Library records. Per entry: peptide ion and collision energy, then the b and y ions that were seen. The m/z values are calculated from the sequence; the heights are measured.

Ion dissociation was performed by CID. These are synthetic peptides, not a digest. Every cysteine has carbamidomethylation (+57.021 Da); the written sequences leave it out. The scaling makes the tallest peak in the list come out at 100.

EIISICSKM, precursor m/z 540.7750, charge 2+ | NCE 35
243.134=23 <b2>
263.112=1 <y4++>
278.153=6 <y2>
356.218=14 <b3>
363.170=4 <y6++>
365.185=18 <y3>
419.712=24 <y7++>
443.250=5 <b4>
466.250=43 <b8++>
476.254=1 <y8++>
525.216=82 <y4>
556.334=7 <b5>
638.300=21 <y5>
716.365=5 <b6>
725.332=100 <y6>
803.397=7 <b7>
838.416=48 <y7>
931.492=76 <b8>

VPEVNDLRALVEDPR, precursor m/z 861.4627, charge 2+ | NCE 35
272.172=35 <y2>
326.171=1 <b3>
387.199=1 <y3>
400.219=1 <y7++>
425.239=1 <b4>
462.251=1 <b8++>
478.270=1 <y8++>
516.241=1 <y4>
534.812=1 <y9++>
539.282=1 <b5>
554.311=1 <b10++>
592.325=1 <y10++>
615.310=1 <y5>
649.347=1 <y11++>
654.309=4 <b6>
668.367=1 <b12++>
698.881=1 <y12++>
725.880=1 <b13++>
728.394=1 <y6>
763.402=2 <y13++>
767.393=1 <b7>
774.407=1 <b14++>
799.431=1 <y7>
923.495=1 <b8>
955.532=1 <y8>
994.532=1 <b9>
1068.616=4 <y9>
1107.616=1 <b10>
1183.643=1 <y10>
1206.684=1 <b11>
1297.686=1 <y11>
1335.727=4 <b12>
1396.754=1 <y12>
1450.754=100 <b13>
1525.797=1 <y13>
1547.806=1 <b14>

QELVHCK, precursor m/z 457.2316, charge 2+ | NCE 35
147.113=7 <y1>
258.108=29 <b2>
272.139=10 <y4++>
304.164=1 <b5++>
307.143=50 <y2>
328.681=18 <y5++>
371.193=20 <b3>
384.179=30 <b6++>
393.202=13 <y6++>
444.202=100 <y3>
470.261=10 <b4>
543.271=27 <y4>
607.320=19 <b5>
656.355=53 <y5>
767.350=20 <b6>
785.397=10 <y6>